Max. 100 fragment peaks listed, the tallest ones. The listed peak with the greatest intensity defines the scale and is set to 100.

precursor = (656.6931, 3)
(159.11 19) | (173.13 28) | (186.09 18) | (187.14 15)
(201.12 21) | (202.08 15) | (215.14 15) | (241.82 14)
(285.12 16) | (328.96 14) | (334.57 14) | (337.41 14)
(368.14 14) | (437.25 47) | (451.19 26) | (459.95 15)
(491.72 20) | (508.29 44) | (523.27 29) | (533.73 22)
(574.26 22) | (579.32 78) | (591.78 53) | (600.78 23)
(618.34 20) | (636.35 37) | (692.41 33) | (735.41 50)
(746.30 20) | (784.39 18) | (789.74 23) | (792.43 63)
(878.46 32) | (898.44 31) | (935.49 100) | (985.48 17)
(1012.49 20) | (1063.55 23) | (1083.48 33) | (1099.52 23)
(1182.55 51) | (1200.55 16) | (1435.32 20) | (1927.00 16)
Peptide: (cam)-IHNTLVGIQGGEIAAVYR, likely / IH(cam)NTLVGIQGGEIAAVYR, long shot
The site of the modification is ambiguous.
Measured neutral mass: 1967.057 Da
What each peak is for the first candidate: {"y9": 935.49, "y5": 579.32, "b7": 792.43, "b6": 735.41, "y3": 437.25, "y4": 508.29, "b5": 636.35, "y6": 692.41, "y8": 878.46, "y10": 1063.55, "b5-H2O": 618.34, "int QG": 186.09, "int TL": 215.14, "int TL-CO": 187.14}

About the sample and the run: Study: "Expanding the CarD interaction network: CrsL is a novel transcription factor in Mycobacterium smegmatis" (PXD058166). In terms of species, the sample is from Mycolicibacterium smegmatis. Sample details: material: cells; genotype: wild type (untagged); time: stationary phase (24 h); medium: Middlebrook 7H9 with 0.2% glycerol and 0.05% Tween 80; extract: anti-FLAG immunoprecipitation eluate. Proteolytic enzyme: trypsin. MS instrument: Orbitrap Fusion Lumos | fragmentation: HCD.